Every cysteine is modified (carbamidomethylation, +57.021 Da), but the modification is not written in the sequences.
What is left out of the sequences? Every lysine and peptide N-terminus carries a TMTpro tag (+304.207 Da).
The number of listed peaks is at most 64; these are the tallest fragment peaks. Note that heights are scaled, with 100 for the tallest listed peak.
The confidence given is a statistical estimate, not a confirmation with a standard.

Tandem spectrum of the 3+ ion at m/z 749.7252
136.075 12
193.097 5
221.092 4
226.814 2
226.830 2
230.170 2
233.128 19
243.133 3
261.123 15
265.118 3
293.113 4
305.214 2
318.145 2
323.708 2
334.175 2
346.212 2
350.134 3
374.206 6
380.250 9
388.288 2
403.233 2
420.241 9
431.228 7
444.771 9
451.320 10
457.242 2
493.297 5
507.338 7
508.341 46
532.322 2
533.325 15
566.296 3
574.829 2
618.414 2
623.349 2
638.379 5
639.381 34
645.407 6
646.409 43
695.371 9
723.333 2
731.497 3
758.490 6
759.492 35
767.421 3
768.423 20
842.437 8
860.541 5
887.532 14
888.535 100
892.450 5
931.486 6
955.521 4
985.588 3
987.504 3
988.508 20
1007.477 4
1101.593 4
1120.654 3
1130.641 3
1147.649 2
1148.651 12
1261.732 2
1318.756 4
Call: FQDFILTAN[Deamidated]GPDSTFIR
Certainty: 65%
Runners-up: other, 35%
Measured neutral mass: 2246.154 Da
Peaks accounted for:
136.075 12 ?
193.097 5 ?
221.092 4 ?
226.814 2 ?
226.830 2 ?
230.170 2 ?
233.128 19 ?
243.133 3 ?
261.123 15 ?
265.118 3 ?
293.113 4 ?
305.214 2 cleaved tag
318.145 2 ?
323.708 2 ?
334.175 2 ?
346.212 2 ?
350.134 3 ?
374.206 6 ?
380.250 9 ?
388.288 2 ?
403.233 2 ?
420.241 9 ?
431.228 7 ?
444.771 9 ?
451.320 10 ?
457.242 2 ?
493.297 5 ?
507.338 7 ?
508.341 46 ?
532.322 2 ?
533.325 15 ?
566.296 3 ?
574.829 2 ?
618.414 2 ?
623.349 2 y5+
638.379 5 ?
639.381 34 ?
645.407 6 ?
646.409 43 ?
695.371 9 b3+
723.333 2 ?
731.497 3 ?
758.490 6 ?
759.492 35 ?
767.421 3 ?
768.423 20 ?
842.437 8 b4+
860.541 5 ?
887.532 14 ?
888.535 100 ?
892.450 5 y8+
931.486 6 ?
955.521 4 b5+
985.588 3 ?
987.504 3 ?
988.508 20 ?
1007.477 4 y9+
1101.593 4 ?
1120.654 3 ?
1130.641 3 ?
1147.649 2 ?
1148.651 12 ?
1261.732 2 ?
1318.756 4 ?

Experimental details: For digestion, trypsin was used. The spectra were recorded on Orbitrap Fusion Lumos.